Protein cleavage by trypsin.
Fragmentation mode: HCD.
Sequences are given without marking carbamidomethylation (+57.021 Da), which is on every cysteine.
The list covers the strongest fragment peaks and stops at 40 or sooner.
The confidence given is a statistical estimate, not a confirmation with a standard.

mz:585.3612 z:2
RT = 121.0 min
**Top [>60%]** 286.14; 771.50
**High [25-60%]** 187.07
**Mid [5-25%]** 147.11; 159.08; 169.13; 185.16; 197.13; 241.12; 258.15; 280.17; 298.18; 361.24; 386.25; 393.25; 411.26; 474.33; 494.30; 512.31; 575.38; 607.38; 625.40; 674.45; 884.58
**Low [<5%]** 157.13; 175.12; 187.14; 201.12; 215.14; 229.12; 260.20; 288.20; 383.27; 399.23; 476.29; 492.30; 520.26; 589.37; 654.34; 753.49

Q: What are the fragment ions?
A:
- y1 +K, 147.11
- y2 +I, 260.20
- y3 +T, 361.24
- y4 +I, 474.33
- y5 +T, 575.38
- y6 +V, 674.45
- y7 +P, 771.50
- y7^2, 386.25
- y8 +I, 884.58
- b2 +DA, 187.07
- b3 +V, 286.14
- b4 +I, 399.23
- y7-H2O, 753.49
- a2, 159.08
- a3, 258.15
- internal PV-CO, 169.13
- internal TI-CO, 187.14
- internal PV, 197.13
- internal VT, 201.12
- internal TI, 215.14
- internal PVT-H2O, 280.17
- internal PVT, 298.18
- internal IPVT, 411.26
- internal PVTIT, 512.31

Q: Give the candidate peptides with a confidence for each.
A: DAVIPVTITIK [99%]

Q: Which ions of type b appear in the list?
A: b2, b3 and b4.

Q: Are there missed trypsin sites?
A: No missed sites.

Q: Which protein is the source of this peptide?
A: HD family phosphohydrolase (B9G79_11395, A0A1Z3N9H6, Bdellovibrio bacteriovorus), residues 303 to 313; the same sequence is also encoded elsewhere (other genes: 2).

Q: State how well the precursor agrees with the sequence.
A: m/z calculated: 585.3606. Resulting error: +1.0 ppm.